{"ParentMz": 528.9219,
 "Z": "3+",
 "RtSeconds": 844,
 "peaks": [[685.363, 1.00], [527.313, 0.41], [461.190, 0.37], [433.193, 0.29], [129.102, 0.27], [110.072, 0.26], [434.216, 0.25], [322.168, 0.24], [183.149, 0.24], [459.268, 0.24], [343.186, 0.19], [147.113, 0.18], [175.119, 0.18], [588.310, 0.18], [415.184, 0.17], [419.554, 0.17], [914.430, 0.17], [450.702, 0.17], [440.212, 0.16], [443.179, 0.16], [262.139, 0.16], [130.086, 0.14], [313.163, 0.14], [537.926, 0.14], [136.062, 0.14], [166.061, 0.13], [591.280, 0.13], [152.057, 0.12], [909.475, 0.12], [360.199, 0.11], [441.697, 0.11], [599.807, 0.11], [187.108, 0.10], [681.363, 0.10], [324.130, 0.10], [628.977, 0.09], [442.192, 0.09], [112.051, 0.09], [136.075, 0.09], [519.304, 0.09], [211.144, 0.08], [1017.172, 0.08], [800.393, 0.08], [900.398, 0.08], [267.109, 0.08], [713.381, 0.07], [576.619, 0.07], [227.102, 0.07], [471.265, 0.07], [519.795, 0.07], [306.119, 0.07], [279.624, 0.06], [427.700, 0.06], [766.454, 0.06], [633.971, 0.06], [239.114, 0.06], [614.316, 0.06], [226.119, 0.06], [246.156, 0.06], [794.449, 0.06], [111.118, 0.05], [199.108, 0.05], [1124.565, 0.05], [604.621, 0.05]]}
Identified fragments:
* 175.119 = y1 +R
* 246.156 = y2 +A
* 360.199 = y3 +N
* 459.268 = y4 +V
* 588.310 = y5 +E
* 685.363 = y6 +P
* 343.186 = y6 2+
* 800.393 = y7 +D
* 914.430 = y8 +N
* 1124.565 = y10 +PL
* 166.061 = b1 +[+27.9949]-H
* 267.109 = b2 +T
* 324.130 = b3 +G
* 461.190 = b4 +H
* 279.624 = b5 2+ +P
* 900.398 = b8 +LND
* 450.702 = b8 2+
* 306.119 = b3-H2O
* 443.179 = b4-H2O
* 441.697 = b8-H2O 2+
* 442.192 = b8-NH3 2+
* 239.114 = a2
* 433.193 = a4
* 183.149 = internal PL-CO
* 199.108 = internal PE-CO
* 211.144 = internal PL
* 227.102 = internal PE
* 440.212 = internal PLND
* 110.072 = Imm-H
Potential peptides:
1. [+27.9949]-HTGHPLNDPEVNAR - 0.90
Formula: C66H101N23O23; Monoisotopic mass: 1583.7441 Da; Mass error: -0.1 ppm; Intensity explained: 53%; Bonds covered: 13 of 13; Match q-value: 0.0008; Organism: Caulobacter vibrioides; Observed mass: 1583.744 Da; Residues the ladder does not order: none

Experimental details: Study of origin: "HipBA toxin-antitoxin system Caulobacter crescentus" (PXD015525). Organism(s): Caulobacter vibrioides NA1000. The proteins underwent trypsin digestion. Precursors were fragmented using HCD; instrument: Q Exactive.